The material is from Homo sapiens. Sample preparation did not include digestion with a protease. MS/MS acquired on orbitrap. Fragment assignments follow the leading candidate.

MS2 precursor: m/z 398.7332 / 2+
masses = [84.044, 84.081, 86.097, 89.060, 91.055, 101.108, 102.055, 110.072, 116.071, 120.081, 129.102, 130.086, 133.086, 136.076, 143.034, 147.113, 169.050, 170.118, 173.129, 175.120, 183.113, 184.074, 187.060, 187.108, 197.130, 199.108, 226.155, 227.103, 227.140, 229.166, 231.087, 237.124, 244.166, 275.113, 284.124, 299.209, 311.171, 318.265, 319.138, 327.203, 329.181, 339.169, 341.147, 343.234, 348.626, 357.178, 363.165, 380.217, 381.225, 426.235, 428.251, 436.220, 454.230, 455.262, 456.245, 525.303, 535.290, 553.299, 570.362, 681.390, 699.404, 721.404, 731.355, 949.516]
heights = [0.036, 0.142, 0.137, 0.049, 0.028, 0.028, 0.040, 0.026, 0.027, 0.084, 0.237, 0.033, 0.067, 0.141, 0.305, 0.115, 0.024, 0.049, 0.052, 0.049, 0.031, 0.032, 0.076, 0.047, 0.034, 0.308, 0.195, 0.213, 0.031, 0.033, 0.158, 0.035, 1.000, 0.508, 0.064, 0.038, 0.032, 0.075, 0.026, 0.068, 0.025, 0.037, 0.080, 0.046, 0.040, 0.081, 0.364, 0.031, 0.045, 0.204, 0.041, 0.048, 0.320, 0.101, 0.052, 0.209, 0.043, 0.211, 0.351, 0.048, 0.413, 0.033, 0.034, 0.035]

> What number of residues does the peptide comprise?
The peptide has 8 residues.

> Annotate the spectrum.
  84.044 E-H2O immonium
  84.081 K-NH3 immonium
  86.097 L/I immonium
  101.108 K immonium
  102.055 E immonium
  129.102 y1-H2O
  130.086 y1-NH3
  147.113 y1
  197.130 internal VP
  199.108 a2
  226.155 y2-H2O
  227.103 b2
  227.140 y2-NH3
  244.166 y2
  284.124 b3
  327.203 internal GGLV
  341.147 b4
  343.234 y3
  357.178 internal EGGL
  426.235 a5
  436.220 b5-H2O
  454.230 b5
  525.303 a6
  535.290 b6-H2O
  553.299 b6
  570.362 y6
  681.390 y7-H2O
  699.404 y7

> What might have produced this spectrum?
PEGGLVPK
Certainty: 99%
Competing matches: none

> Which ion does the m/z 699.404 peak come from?
The ion observed at m/z 699.404 is y7. It represents the last 7 residues (EGGLVPK), charge 1+.

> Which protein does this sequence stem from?
SEC14-like protein 5 (SEC14L5, O43304), residues 483 to 490; it is shared, with other genes numbering 1.

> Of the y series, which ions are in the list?
y1, y2, y3, y6 and y7.

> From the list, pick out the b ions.
b2, b3, b4, b5 and b6.